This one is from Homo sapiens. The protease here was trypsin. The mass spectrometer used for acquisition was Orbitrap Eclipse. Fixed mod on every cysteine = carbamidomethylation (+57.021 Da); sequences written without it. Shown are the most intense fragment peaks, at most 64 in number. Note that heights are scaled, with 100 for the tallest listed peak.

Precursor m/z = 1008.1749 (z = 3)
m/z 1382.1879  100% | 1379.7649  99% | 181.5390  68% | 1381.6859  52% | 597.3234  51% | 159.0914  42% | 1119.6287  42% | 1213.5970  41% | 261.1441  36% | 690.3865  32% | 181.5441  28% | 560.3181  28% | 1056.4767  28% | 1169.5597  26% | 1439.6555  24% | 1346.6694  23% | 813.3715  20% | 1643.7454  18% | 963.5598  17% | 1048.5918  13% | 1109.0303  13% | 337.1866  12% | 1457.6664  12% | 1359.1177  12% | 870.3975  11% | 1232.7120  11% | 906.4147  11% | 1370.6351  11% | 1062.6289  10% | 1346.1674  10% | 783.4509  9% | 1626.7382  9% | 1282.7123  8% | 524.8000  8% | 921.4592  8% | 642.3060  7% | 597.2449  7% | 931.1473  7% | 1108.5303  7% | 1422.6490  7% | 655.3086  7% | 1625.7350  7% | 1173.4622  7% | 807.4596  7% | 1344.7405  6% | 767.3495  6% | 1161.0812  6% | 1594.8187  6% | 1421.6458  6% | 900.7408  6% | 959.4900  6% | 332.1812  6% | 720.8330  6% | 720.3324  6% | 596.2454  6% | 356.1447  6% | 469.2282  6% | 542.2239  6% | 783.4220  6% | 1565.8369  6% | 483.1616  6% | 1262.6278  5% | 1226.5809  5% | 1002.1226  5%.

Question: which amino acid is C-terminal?
Glutamate, i.e. E.

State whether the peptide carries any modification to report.
No.

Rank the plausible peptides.
LPEEWSQWLGGSSWPGYVRPLPPAAIE
Chance of being right: 0.98

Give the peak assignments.
159.0914 -> W immonium, 261.1441 -> y2, 332.1812 -> y3, 337.1866 -> internal PPAA, 356.1447 -> internal PEE, 469.2282 -> b4, 542.2239 -> internal PEEW, 597.3234 -> y6, 655.3086 -> b5, 690.3865 -> y13²⁺, 783.4220 -> y14²⁺, 807.4596 -> y8, 870.3975 -> b7, 963.5598 -> y9, 1056.4767 -> b8, 1062.6289 -> y10, 1108.5303 -> b19²⁺, 1109.0303 -> b19²⁺ 13C, 1169.5597 -> b9, 1213.5970 -> b21²⁺, 1226.5809 -> b10, 1282.7123 -> y12, 1346.1674 -> b24²⁺, 1346.6694 -> b24²⁺ 13C, 1370.6351 -> b12, 1379.7649 -> y13, 1381.6859 -> b25²⁺, 1382.1879 -> b25²⁺ 13C, 1439.6555 -> b13-H2O, 1457.6664 -> b13, 1565.8369 -> y14, 1625.7350 -> b14-H2O, 1626.7382 -> b14-H2O 13C, 1643.7454 -> b14

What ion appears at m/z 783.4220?
m/z 783.4220, ion y14²⁺, the last 14 residues (WPGYVRPLPPAAIE), charge 2+.